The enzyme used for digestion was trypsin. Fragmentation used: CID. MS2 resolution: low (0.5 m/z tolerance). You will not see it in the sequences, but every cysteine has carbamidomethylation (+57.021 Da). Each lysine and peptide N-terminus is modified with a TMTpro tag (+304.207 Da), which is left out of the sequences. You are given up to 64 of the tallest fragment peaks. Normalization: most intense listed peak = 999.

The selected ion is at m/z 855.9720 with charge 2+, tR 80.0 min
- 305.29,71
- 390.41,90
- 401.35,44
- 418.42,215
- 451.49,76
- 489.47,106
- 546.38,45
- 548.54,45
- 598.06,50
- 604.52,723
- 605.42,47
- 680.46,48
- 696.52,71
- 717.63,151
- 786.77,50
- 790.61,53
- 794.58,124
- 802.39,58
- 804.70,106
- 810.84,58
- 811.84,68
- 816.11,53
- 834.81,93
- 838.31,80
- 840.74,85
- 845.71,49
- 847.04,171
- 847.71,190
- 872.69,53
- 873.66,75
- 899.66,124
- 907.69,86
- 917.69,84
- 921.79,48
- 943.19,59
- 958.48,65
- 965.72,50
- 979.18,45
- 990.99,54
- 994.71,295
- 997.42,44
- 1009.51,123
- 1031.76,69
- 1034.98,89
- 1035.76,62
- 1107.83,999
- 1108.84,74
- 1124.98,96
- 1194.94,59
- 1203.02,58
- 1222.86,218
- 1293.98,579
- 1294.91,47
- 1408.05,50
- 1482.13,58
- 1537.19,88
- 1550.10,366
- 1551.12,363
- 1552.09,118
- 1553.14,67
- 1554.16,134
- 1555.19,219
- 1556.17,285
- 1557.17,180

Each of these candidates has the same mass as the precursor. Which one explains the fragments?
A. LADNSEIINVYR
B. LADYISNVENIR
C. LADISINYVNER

Option C. b and y ion matches: 7 for A, 7 for B and 17 for C.

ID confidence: secure, 99%
Fragment matches: 1107.83: y9; 604.52: b3; 1293.98: b9 or y11; 994.71: y8; 1222.86: y10; 418.42: y3 or b1; 847.04: parent-H2O 2+; 717.63: b4; 794.58: y6; 899.66: b6-H2O; 489.47: b2; 804.70: b5; 390.41: a1; 1537.19: b11; 907.69: y7; 917.69: b6; 1108.84: y9 13C; 1031.76: b7; 1194.94: b8; 1408.05: b10; 786.77: b5-H2O; 680.46: y5; 605.42: b3 13C; 401.35: y3-NH3